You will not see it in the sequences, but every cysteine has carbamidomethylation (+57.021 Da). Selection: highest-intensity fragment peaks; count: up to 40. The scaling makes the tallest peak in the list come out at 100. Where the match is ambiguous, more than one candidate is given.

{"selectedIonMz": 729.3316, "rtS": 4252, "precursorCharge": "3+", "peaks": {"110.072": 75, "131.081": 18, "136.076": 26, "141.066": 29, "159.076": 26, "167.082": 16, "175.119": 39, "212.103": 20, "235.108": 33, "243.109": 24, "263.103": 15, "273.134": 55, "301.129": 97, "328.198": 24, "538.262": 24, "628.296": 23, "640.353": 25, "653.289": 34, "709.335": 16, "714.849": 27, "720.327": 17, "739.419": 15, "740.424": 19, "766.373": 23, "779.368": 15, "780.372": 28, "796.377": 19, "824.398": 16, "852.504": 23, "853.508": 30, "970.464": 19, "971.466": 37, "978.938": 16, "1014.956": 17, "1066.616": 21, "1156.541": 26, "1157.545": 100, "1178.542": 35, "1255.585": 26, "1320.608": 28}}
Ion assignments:
- 175.119: y1 +R
- 538.262: y4 +FTD
- 653.289: y5 +D
- 766.373: y6 +L
- 1178.542: y10
- 714.849: y12++ +HI
- 796.377: y13++ +Y
- 978.938: y16++ +DSY
- 159.076: b2 +GT
- 141.066: b2-H2O
- 212.103: b3-H2O
- 131.081: a2
- 110.072: immonium H
- 136.076: immonium Y
Best hit: GTADSYYHITSSHLDFTDR
Confidence in the match: 0.99
Theoretical neutral mass: 2184.9712 Da
Cleavages seen: 9 of 18
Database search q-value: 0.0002
Precursor neutral mass: 2184.973 Da
Order not shown by the fragments: G1-T2, D4-Y6, H8-I9, T10-H13, F16-D18

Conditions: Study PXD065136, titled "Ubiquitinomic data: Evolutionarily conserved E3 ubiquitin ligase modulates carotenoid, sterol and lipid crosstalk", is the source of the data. Sample origin: Phaffia rhodozyma. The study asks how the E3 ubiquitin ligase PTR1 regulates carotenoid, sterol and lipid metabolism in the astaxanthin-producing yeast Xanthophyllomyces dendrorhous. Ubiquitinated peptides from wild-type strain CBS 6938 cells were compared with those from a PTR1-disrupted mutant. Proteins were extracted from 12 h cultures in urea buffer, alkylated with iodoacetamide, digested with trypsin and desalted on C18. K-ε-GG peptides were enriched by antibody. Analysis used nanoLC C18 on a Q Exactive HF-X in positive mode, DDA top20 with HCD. Experimental condition: strain: CBS 6938; material: cells; time: 12 h culture; extract: K-ε-GG ubiquitin remnant peptide enrichment. Enzymatic digestion was performed using trypsin. Mass spectrometer Q Exactive HF-X, fragmentation HCD.